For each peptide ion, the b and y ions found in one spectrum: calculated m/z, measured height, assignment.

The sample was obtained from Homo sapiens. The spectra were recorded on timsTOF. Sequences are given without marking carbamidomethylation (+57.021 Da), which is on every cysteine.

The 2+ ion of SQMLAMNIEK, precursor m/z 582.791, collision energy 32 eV
{216.098, 20%} <b(2)>
{276.155, 13%} <y(2)>
{347.138, 49%} <b(3)>
{389.239, 19%} <y(3)>
{460.222, 17%} <b(4)>
{503.282, 30%} <y(4)>
{531.260, 7%} <b(5)>
{634.323, 37%} <y(5)>
{662.300, 8%} <b(6)>
{705.360, 100%} <y(6)>
{776.343, 6%} <b(7)>
{818.444, 79%} <y(7)>
{889.427, 4%} <b(8)>
{949.485, 88%} <y(8)>
{1077.543, 5%} <y(9)>

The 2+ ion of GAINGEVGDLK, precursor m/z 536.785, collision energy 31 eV
{260.197, 67%} <y(2)>
{375.224, 37%} <y(3)>
{413.214, 36%} <b(5)>
{432.245, 100%} <y(4)>
{531.314, 75%} <y(5)>
{542.257, 48%} <b(6)>
{641.325, 31%} <b(7)>
{660.356, 33%} <y(6)>
{717.378, 31%} <y(7)>
{813.374, 52%} <b(9)>
{831.421, 28%} <y(8)>
{926.458, 37%} <b(10)>
{944.505, 63%} <y(9)>

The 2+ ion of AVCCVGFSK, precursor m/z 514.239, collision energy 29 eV
{331.143, 45%} <b(3)>
{381.213, 44%} <y(3)>
{438.235, 45%} <y(4)>
{537.303, 91%} <y(5)>
{590.242, 30%} <b(5)>
{697.334, 40%} <y(6)>
{857.364, 100%} <y(7)>
{956.433, 32%} <y(8)>

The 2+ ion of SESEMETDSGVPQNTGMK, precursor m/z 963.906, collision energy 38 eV
{433.157, 22%} <b(4)>
{436.222, 20%} <y(4)>
{550.265, 25%} <y(5)>
{564.197, 16%} <b(5)>
{693.240, 16%} <b(6)>
{775.377, 100%} <y(7)>
{794.287, 48%} <b(7)>
{874.445, 60%} <y(8)>
{909.314, 25%} <b(8)>
{931.467, 36%} <y(9)>
{996.346, 21%} <b(9)>
{1018.499, 35%} <y(10)>
{1053.368, 24%} <b(10)>
{1133.526, 29%} <y(11)>
{1152.436, 27%} <b(11)>
{1234.573, 40%} <y(12)>
{1363.616, 18%} <y(13)>
{1377.547, 26%} <b(13)>
{1491.590, 37%} <b(14)>

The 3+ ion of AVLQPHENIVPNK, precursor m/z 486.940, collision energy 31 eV
{261.156, 51%} <y(2)>
{358.208, 100%} <y(3)>
{457.277, 47%} <y(4)>
{475.756, 84%} <y(8)++>
{524.283, 55%} <y(9)++>
{570.361, 67%} <y(5)>
{588.312, 84%} <y(10)++>
{644.854, 69%} <y(11)++>
{684.404, 84%} <y(6)>
{813.446, 85%} <y(7)>
{889.453, 90%} <b(8)>
{950.505, 36%} <y(8)>
{1047.558, 88%} <y(9)>

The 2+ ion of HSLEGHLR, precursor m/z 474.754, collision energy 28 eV
{225.098, 15%} <b(2)>
{288.203, 12%} <y(2)>
{425.262, 12%} <y(3)>
{467.225, 17%} <b(4)>
{524.246, 16%} <b(5)>
{611.326, 9%} <y(5)>
{661.305, 7%} <b(6)>
{724.410, 39%} <y(6)>
{774.389, 12%} <b(7)>
{811.442, 100%} <y(7)>

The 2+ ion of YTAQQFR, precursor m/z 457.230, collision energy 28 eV
{265.118, 19%} <b(2)>
{322.187, 45%} <y(2)>
{336.155, 7%} <b(3)>
{450.246, 69%} <y(3)>
{578.305, 28%} <y(4)>
{592.273, 8%} <b(5)>
{649.342, 100%} <y(5)>
{750.389, 50%} <y(6)>

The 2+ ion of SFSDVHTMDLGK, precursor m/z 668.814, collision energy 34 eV
{147.113, 70%} <y(1)>
{235.108, 61%} <b(2)>
{317.218, 100%} <y(3)>
{322.140, 38%} <b(3)>
{432.245, 33%} <y(4)>
{437.167, 99%} <b(4)>
{536.235, 27%} <b(5)>
{563.286, 25%} <y(5)>
{664.333, 41%} <y(6)>
{673.294, 35%} <b(6)>
{774.342, 52%} <b(7)>
{801.392, 73%} <y(7)>
{900.461, 48%} <y(8)>
{905.382, 38%} <b(8)>
{1015.488, 48%} <y(9)>
{1020.409, 39%} <b(9)>
{1102.520, 32%} <y(10)>
{1133.493, 27%} <b(10)>
{1190.515, 17%} <b(11)>

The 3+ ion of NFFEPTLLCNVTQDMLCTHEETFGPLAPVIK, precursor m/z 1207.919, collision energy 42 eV
{260.197, 72%} <y(2)>
{409.187, 44%} <b(3)>
{538.230, 100%} <b(4)>
{849.414, 62%} <b(7)>
{962.498, 53%} <b(8)>
{1122.529, 46%} <b(9)>
{1494.237, 72%} <y(26)++>
{1542.764, 76%} <y(27)++>

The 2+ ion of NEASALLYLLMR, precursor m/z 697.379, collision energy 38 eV
{244.093, 51%} <b(2)>
{306.159, 28%} <y(2)>
{315.130, 53%} <b(3)>
{402.162, 47%} <b(4)>
{419.243, 28%} <y(3)>
{473.199, 28%} <b(5)>
{532.328, 43%} <y(4)>
{586.283, 22%} <b(6)>
{695.391, 81%} <y(5)>
{808.475, 100%} <y(6)>
{862.430, 18%} <b(8)>
{921.559, 73%} <y(7)>
{975.515, 12%} <b(9)>
{992.596, 38%} <y(8)>
{1079.628, 83%} <y(9)>
{1150.665, 75%} <y(10)>